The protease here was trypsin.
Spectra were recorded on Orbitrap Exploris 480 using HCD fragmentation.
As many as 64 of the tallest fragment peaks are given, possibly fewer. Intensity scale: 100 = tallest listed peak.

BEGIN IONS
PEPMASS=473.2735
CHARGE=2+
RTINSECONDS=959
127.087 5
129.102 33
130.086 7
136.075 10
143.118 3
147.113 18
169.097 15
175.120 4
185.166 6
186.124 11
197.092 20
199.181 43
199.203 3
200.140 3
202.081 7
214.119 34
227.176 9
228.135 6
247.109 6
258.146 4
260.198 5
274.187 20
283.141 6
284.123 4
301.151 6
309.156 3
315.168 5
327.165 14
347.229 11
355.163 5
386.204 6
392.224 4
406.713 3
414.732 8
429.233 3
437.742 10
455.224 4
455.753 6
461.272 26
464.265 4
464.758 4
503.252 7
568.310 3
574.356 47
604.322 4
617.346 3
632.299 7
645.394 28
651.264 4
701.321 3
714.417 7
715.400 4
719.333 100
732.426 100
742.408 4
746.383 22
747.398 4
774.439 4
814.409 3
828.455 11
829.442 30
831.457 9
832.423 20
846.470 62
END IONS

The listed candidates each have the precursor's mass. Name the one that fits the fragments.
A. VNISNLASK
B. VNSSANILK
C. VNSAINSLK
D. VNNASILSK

C (VNSAINSLK).

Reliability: confident
Peak identities:
129.102,y1-H2O
130.086,y1-NH3
147.113,y1
186.124,a2
197.092,b2-NH3
200.140,internal-IN-CO
202.081,internal-NS
214.119,b2
228.135,internal-IN
260.198,y2
283.141,b3-H2O
284.123,b3-NH3
301.151,b3
315.168,internal-INS
347.229,y3
355.163,b4-NH3
386.204,internal-NSAI
414.732,y8-H2O²⁺
461.272,y4
464.265,precursor-H2O²⁺
464.758,precursor-NH3²⁺
574.356,y5
645.394,y6
714.417,y7-H2O
715.400,y7-NH3
732.426,y7
828.455,y8-H2O
829.442,y8-NH3
846.470,y8